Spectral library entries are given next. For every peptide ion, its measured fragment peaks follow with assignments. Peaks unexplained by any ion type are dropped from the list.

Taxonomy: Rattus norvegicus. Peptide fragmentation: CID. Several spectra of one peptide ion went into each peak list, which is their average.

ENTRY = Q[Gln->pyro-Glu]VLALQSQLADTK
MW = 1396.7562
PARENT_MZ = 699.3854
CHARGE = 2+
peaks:
{1074.6000, 26} = y10
{1035.6000, 28} = b10
{1003.5330, 57} = y9
{964.5330, 21} = b9
{890.4670, 84} = y8
{873.4330, 34} = y8-NH3
{872.4330, 27} = y8-H2O
{762.4000, 72} = y7
{508.3000, 42} = b5
{434.2330, 37} = y4
{395.2330, 93} = b4
{363.2000, 38} = y3
{324.2000, 100} = b3
{248.1670, 38} = y2
Confidence: high

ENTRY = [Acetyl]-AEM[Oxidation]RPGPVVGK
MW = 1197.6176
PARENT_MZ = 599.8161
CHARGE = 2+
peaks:
{995.4670, 81} = b9
{896.4000, 100} = b8
{733.3670, 5} = b7-CH4SO
{700.3000, 30} = b6
{653.4000, 49} = y7
{546.2330, 26} = b4
{543.3000, 14} = y10++
{478.7670, 30} = y9++
{446.7670, 15} = y9-CH4SO++
{399.1670, 7} = b7++
{390.1330, 5} = b3
{351.2000, 11} = internal-PGPV
{303.2000, 51} = y3
{243.1000, 7} = b2
{204.1330, 58} = y2
{129.1000, 5} = y1-H2O
Confidence: high